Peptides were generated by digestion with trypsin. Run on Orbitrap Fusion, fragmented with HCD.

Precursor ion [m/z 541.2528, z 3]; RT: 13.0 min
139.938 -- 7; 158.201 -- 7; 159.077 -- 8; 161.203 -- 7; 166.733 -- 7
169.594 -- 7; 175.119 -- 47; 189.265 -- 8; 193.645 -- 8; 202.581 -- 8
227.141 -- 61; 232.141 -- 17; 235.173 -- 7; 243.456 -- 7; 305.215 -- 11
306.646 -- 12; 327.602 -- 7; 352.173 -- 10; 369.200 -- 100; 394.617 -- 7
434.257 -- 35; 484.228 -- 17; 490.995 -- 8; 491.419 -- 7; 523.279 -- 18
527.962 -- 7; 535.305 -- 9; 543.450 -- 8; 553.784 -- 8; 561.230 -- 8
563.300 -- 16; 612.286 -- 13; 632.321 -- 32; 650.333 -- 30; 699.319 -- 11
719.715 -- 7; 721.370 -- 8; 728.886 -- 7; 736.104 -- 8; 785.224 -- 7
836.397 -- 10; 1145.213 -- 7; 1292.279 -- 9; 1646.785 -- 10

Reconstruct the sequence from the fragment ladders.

From precursor m/z 541.2528 and charge 3+, the neutral mass comes to 1620.737 Da.

Reading the y ions from the C-terminus, with water plus a proton (19.018) as the start:
y1 175.119: +156.101 = R
y2 232.141: +57.022 = G
y3 369.200: +137.059 = H
y4 484.228: +115.028 = D
y? 612.286: +128.058 = a gap that fits Q, or A + G (order open)
y? 699.319: +87.033 = S
Last y -> MH+ (whole peptide): 922.42 = an unresolved gap

The b-ion series, read from the N-terminus, with a start of 1.007 (one proton):
b1 434.257: +433.250 = E with the terminal +304.21
b2 563.300: +129.043 = E
b3 650.333: +87.033 = S
b4 721.370: +71.037 = A
b5 836.397: +115.027 = D

Given the precursor mass, the b ion at 836.397 and the y ion at 699.319 break bonds that are 87.04 apart: S

These singly charged ions give only part of the sequence: [+304.2071]-EESADSS<128.058>DHGR.

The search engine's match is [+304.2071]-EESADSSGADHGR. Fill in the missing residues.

128.058 = GA (calculated 128.059)
The whole peptide comes to 1620.730 Da, against 1620.737 measured.

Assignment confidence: confident, 99%
Assigned peaks: 159.077 = internal SA; 175.119 = y1; 232.141 = y2; 305.215 = cleaved tag; 306.646 = y6++; 352.173 = y3-NH3; 369.200 = y3; 434.257 = b1; 484.228 = y4; 535.305 = a2; 563.300 = b2; 612.286 = y6; 632.321 = b3-H2O; 650.333 = b3; 699.319 = y7; 721.370 = b4; 836.397 = b5